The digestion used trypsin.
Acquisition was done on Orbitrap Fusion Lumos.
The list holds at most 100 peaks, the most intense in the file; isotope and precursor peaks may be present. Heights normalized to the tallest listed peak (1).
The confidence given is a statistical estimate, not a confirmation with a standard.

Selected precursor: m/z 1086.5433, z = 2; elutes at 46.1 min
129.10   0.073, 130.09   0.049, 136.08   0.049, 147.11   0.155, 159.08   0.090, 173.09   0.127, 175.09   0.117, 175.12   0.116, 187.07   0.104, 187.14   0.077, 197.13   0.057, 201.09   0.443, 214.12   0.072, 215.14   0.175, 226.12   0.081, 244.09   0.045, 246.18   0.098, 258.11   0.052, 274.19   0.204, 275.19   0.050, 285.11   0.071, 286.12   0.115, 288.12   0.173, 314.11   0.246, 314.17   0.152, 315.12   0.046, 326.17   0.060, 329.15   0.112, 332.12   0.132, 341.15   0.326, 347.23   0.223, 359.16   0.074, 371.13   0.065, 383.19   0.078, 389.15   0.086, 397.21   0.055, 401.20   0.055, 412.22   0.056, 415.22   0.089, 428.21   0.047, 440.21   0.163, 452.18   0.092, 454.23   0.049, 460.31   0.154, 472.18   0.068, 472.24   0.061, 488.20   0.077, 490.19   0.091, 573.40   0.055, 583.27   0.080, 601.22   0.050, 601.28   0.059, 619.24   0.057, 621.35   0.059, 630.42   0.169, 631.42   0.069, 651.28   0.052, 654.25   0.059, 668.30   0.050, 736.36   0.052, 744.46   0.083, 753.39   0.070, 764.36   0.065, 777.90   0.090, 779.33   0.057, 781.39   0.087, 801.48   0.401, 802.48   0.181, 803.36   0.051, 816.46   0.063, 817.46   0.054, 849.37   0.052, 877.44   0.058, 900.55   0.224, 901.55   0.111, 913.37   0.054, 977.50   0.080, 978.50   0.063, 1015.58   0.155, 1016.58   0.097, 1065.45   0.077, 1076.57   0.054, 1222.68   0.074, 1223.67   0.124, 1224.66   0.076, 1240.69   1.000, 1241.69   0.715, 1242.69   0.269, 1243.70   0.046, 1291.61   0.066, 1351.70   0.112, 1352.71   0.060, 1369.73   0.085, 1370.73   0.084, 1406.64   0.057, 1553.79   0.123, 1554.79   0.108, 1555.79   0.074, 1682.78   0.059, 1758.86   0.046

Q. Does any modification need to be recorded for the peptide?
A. Yes. Mods: oxidation on W7.

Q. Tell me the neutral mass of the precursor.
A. That works out to 2171.072 Da: (m/z − 1.00728) × 2.

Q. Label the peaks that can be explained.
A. 147.11 = y1, 246.18 = y2, 347.23 = y3, 460.31 = y4, 573.40 = y5, 630.42 = y6, 744.46 = y7, 801.48 = y8, 900.55 = y9, 1015.58 = y10, 1240.69 = y12, 1369.73 = y13, 201.09 = b2, 314.17 = b3, 415.22 = b4, 472.24 = b5, 601.28 = b6, 803.36 = b7, 129.10 = y1-H2O, 130.09 = y1-NH3, 1222.68 = y12-H2O, 1223.67 = y12-NH3, 1553.79 = y14-H2O, 977.50 = y18-H2O(2+), 397.21 = b4-H2O, 454.23 = b5-H2O, 583.27 = b6-H2O, 173.09 = a2, 159.08 = TG internal, 187.07 = GE internal, 187.14 = LT-CO internal, 197.13 = LT-H2O internal, 215.14 = LT internal, 226.12 = PQ internal, 244.09 = QD internal, 288.12 = TGE internal, 314.11 = EW[Oxidation]-H2O internal, 332.12 = EW[Oxidation] internal, 341.15 = PQD internal, 371.13 = GEW[Oxidation]-H2O internal, 389.15 = GEW[Oxidation] internal, 401.20 = ELTG internal, 440.21 = PQDV internal, 490.19 = TGEW[Oxidation] internal, 315.12 = EW[Oxidation]-H2O internal 13C, 631.42 = y6 13C, 802.48 = y8 13C, 901.55 = y9 13C, 1016.58 = y10 13C, 1224.66 = y12-NH3 13C, 1241.69 = y12 13C, 1242.69 = y12 13C2, 1243.70 = y12 13C3, 1370.73 = y13 13C, 1554.79 = y14-H2O 13C, 1555.79 = y14-H2O 13C2

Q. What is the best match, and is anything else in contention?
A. AELTGEW[Oxidation]EPQDVGNGLLTVK
Probability: 90%

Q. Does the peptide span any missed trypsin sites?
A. It has none.

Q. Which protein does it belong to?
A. Outer membrane protein beta-barrel domain-containing protein (CTM50_05100, A0A2D3NAL0), residues 302 to 321 (shared; other genes: 8).

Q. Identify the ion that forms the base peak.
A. m/z 1240.69 is identified as y12, representing the last 12 residues (PQDVGNGLLTVK), charge 1+.